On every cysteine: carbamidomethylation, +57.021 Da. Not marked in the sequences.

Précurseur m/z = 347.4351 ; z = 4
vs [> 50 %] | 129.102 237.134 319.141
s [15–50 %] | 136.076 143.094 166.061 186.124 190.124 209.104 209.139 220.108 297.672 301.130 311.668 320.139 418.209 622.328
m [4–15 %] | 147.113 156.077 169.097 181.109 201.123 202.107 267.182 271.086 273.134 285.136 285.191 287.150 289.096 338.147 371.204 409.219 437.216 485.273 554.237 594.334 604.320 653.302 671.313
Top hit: GKVEAHFSLVHY, 0.99
PTMs: none | Chemical formula: C65H95N17O17 | Intensity explained: 41% | Cleavages seen: 6 of 11 | Protein: Myosin-1 (Myh1, Q5SX40)
What each peak is: 136.076: immonium Y | 169.097: b2-NH3 | 186.124: b2 | 267.182: b3-H2O | 285.191: b3 | 301.130: y2-H2O | 311.668: b6²⁺ | 319.141: y2 | 338.147: int. EAH | 418.209: y3 | 437.216: int. VEAH | 485.273: b5 | 594.334: a6 | 604.320: b6-H2O | 622.328: b6

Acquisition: Biological source: Mus musculus. Recorded for this sample: material: tibialis anterior muscle (pooled); extract: diGly (K-ε-GG) ubiquitin remnant peptide enrichment. Enzyme used for proteolysis: trypsin. Spectra from Orbitrap Fusion Lumos, fragmentation method HCD.